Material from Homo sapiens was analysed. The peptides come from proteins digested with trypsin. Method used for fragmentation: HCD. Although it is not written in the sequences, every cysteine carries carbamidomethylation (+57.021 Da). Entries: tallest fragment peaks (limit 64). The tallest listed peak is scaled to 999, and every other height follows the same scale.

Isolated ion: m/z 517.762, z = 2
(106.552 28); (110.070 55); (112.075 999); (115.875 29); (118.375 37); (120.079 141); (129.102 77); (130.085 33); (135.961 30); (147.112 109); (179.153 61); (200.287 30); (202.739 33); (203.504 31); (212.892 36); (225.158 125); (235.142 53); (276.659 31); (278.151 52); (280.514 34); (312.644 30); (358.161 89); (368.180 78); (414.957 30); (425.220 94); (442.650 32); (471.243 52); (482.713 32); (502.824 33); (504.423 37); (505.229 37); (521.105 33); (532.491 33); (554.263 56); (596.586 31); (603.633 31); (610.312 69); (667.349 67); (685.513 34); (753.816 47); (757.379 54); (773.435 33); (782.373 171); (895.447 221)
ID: (+42.01)-PLDIEFMK
Confidence: likely
Next best: (+42.01)-PLDLEFMK (long shot)
Mass alone cannot separate the I and L versions.
Measured neutral mass: 1033.509 Da
Ion assignments (first sequence): 112.075 is a1 | 120.079 is imm(F) | 129.102 is y1-H2O | 130.085 is y1-NH3 | 147.112 is y1 | 225.158 is a2 | 235.142 is b2-H2O | 278.151 is y2 | 358.161 is int(DIE) | 368.180 is b3 | 425.220 is y3 | 471.243 is int(LDIE) | 505.229 is int(DIEF) | 554.263 is y4 | 610.312 is b5 | 667.349 is y5 | 757.379 is b6 | 782.373 is y6 | 895.447 is y7